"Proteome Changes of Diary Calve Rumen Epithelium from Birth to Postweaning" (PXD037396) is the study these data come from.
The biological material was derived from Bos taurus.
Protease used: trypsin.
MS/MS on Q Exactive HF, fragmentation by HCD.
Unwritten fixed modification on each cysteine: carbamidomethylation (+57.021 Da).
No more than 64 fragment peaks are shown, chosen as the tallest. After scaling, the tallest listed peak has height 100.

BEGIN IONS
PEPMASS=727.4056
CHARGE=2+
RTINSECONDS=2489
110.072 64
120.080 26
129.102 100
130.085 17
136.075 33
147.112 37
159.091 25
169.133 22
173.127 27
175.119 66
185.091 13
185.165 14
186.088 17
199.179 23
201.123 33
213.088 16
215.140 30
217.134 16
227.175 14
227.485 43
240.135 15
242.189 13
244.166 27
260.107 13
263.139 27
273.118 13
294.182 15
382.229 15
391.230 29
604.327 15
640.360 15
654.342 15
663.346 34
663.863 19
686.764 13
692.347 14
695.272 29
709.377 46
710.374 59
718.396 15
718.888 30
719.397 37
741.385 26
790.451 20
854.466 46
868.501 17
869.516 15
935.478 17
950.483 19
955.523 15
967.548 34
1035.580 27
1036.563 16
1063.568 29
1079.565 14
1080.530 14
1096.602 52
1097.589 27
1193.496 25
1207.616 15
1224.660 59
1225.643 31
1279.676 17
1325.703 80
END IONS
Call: no reliable match